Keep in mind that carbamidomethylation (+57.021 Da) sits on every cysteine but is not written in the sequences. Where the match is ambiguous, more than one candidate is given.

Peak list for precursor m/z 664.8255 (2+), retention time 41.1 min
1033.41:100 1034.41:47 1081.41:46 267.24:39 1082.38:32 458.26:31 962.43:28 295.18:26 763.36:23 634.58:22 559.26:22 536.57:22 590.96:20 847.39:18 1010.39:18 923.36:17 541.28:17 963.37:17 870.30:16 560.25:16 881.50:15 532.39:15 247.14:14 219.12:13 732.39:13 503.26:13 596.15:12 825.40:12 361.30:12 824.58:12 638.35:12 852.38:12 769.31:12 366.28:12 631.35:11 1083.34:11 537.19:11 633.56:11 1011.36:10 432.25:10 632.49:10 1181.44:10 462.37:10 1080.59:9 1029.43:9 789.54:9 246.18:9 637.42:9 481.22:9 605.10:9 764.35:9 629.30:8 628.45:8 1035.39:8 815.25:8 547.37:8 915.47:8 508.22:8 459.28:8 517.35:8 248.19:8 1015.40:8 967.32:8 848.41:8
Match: FFADDTQAALTK isolated at M+1
Certainty: 90%
Molecular formula: C60H90N14O20
Calculated monoisotopic mass: 1326.6456 Da
Bond coverage: 11 of 11
Protein: E3 UFM1-protein ligase 1 (UFL1, O94874)
Species: Homo sapiens
Neutral mass: 1327.636 Da (M+1 peak)
Stretches of unproven order: none
Fragment ions:
y10+ 1033.41
y10+ isotope 1034.41
a2+ 267.24
y9+ 962.43
b2+ 295.18
y11++ 590.96
y8+ 847.39
y9+ isotope 963.37
y7+ 732.39
y5+ 503.26
b5+ 596.15
b7+ 825.40
y3+ 361.30
b3+ 366.28
y6+ 631.35
y4+ 432.25
b11+ 1181.44
b10+ 1080.59
b4+ 481.22
y10++ 517.35
y10-H2O+ 1015.40
b9+ 967.32
y8+ isotope 848.41

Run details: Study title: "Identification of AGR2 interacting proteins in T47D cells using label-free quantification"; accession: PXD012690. Sample source (organism): Homo sapiens. Experimental condition: strain: T47D; material: cell lysate pull-down eluate; medium: DMEM high glucose with 10% fetal bovine serum. Protein cleavage by trypsin. Instrument = LTQ Orbitrap Velos; fragmentation = CID. MS2 resolution: low (0.5 m/z tolerance).